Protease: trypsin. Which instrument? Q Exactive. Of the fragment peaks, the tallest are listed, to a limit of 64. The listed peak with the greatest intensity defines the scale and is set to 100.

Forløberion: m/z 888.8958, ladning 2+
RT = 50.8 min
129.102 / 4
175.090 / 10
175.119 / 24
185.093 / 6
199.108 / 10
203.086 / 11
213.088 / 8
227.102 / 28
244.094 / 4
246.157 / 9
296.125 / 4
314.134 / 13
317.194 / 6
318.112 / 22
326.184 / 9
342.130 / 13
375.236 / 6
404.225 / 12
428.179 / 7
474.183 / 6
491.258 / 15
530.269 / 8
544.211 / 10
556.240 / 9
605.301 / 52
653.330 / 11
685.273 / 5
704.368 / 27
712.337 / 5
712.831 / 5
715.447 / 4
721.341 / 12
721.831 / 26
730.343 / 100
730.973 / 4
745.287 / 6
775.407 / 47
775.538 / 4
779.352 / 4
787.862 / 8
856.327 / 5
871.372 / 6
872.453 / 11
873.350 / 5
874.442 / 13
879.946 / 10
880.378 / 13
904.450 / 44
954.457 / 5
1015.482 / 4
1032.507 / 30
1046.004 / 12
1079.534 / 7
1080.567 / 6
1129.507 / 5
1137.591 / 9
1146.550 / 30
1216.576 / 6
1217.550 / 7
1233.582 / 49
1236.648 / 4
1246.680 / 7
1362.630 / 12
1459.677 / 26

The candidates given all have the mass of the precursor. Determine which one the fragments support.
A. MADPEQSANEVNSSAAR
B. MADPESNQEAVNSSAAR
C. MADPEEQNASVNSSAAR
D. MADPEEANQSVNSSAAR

B. Number of matched b and y ions: 15 for A, 21 for B, 15 for C and 15 for D.

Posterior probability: 0.99
Fragment assignments: 175.119 y1+ +R; 246.157 y2+ +A; 317.194 y3+ +A; 404.225 y4+ +S; 491.258 y5+ +S; 605.301 y6+ +N; 704.368 y7+ +V; 775.407 y8+ +A; 904.450 y9+ +E; 1032.507 y10+ +Q; 1146.550 y11+ +N; 1233.582 y12+ +S; 1362.630 y13+ +E; 1459.677 y14+ +P; 730.343 y14++; 787.862 y15++ +D; 203.086 b2+ +MA; 318.112 b3+ +D; 544.211 b5+ +PE; 745.287 b7+ +SN; 873.350 b8+ +Q; 1015.482 y10-NH3+; 721.341 y14-H2O++; 721.831 y14-NH3++; 779.352 y15-NH3++; 175.090 a2+; 880.378 precursor-NH3++; 185.093 int. DP-CO; 199.108 int. PE-CO; 213.088 int. DP; 227.102 int. PE; 296.125 int. PES-H2O; 314.134 int. PES; 342.130 int. DPE; 428.179 int. PESN; 556.240 int. PESNQ